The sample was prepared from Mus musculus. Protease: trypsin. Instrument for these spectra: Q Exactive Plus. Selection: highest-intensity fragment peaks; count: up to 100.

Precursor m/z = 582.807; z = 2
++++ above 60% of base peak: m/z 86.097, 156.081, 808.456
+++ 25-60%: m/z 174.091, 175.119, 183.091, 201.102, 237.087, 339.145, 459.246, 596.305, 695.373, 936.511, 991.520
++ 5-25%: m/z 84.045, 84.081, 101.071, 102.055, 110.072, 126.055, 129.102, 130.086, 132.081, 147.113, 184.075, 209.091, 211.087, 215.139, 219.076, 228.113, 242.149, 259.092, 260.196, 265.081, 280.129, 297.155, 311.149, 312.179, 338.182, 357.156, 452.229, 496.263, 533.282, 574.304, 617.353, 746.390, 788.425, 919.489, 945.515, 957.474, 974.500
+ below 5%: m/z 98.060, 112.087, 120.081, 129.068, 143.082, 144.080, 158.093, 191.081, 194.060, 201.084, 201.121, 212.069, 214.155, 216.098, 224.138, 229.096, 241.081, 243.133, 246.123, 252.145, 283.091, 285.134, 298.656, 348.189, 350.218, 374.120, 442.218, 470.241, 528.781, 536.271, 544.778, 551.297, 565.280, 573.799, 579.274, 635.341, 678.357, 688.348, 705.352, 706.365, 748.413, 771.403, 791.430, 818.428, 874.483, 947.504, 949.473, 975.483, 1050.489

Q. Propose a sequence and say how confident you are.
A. (+42.01)-WQIVHFHR, 0.90

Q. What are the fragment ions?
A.
y1+ 175.119
y2+ 312.179
y3+ 459.246
y4+ 596.305
y4++ 298.656
y5+ 695.373
y5++ 348.189
y6+ 808.456
y7+ 936.511
b1+ 229.096
b2+ 357.156
b3+ 470.241
b5+ 706.365
y1-NH3+ 158.093
y3-NH3+ 442.218
y4-NH3+ 579.274
y6-NH3+ 791.430
y7-NH3+ 919.489
b2-H2O+ 339.145
b3-H2O+ 452.229
b4-H2O+ 551.297
b5-H2O+ 688.348
a1+ 201.102
prec-H2O++ 573.799
internal QI-CO 214.155
internal QI 242.149
internal HF 285.134
internal IVH 350.218
imm. Q-NH3 84.045
imm. L/I 86.097
imm. Q 101.071
imm. H 110.072
imm. R-NH3 112.087
imm. F 120.081

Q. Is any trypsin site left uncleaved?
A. None present.

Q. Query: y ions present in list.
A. y1, y2, y3, y4, y5, y6 and y7.

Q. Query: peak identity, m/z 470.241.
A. The annotation at m/z 470.241 is b3+, which stands for the first 3 residues (WQI), charge 1+.